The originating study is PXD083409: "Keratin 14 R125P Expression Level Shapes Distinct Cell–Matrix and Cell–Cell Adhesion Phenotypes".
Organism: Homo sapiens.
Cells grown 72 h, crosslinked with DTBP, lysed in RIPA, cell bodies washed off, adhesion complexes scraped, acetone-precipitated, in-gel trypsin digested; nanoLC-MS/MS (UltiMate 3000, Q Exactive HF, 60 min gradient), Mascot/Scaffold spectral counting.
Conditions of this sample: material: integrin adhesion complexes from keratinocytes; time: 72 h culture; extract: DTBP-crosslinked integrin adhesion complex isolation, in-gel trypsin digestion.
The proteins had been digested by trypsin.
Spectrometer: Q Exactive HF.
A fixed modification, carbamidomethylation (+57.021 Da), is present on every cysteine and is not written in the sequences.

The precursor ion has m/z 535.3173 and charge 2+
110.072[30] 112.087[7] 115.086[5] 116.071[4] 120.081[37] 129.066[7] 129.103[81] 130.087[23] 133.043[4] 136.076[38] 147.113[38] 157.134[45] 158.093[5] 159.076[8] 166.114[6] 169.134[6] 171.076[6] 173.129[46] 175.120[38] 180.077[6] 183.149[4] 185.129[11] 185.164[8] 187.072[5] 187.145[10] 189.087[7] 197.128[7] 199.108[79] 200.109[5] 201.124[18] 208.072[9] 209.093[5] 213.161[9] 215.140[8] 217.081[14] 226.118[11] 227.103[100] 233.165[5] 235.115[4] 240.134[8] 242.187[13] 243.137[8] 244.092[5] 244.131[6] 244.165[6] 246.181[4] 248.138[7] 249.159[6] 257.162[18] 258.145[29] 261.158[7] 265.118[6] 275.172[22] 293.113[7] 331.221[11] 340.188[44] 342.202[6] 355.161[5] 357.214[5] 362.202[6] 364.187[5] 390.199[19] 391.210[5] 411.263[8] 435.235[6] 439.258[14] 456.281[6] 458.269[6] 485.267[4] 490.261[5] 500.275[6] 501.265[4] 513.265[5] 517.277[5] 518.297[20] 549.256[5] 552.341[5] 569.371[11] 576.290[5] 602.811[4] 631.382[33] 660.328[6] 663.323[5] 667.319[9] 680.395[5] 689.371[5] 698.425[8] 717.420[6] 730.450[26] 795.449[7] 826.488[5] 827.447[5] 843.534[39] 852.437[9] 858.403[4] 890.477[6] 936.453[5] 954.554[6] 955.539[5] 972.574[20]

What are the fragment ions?
* 227.10 = b2
* 129.10 = y1-H2O
* 199.11 = a2
* 340.19 = b3
* 843.53 = y7
* 147.11 = y1
* 631.38 = y5
* 258.15 = y2-NH3
* 730.45 = y6
* 130.09 = y1-NH3
* 275.17 = y2
* 518.30 = y4
* 972.57 = y8
* 390.20 = y3
* 257.16 = y2-H2O
* 439.26 = b4
* 242.19 = int(LK)
* 213.16 = int(LV)
* 411.26 = a4
* 215.14 = int(EL-CO)
* 243.14 = int(EL)
* 185.16 = int(LV-CO)
* 456.28 = int(VLKD)
* 954.55 = y8-H2O
* 342.20 = int(ELV)
* 244.13 = int(KD)
* 357.21 = y6-NH3++
* 209.09 = b2-H2O
* 955.54 = y8-NH3
* 244.09 = int(DQ)
* 552.34 = b5
* 501.27 = y4-NH3

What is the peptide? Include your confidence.
PELVLKDQK 99%

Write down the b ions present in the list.
b2, b3, b4 and b5.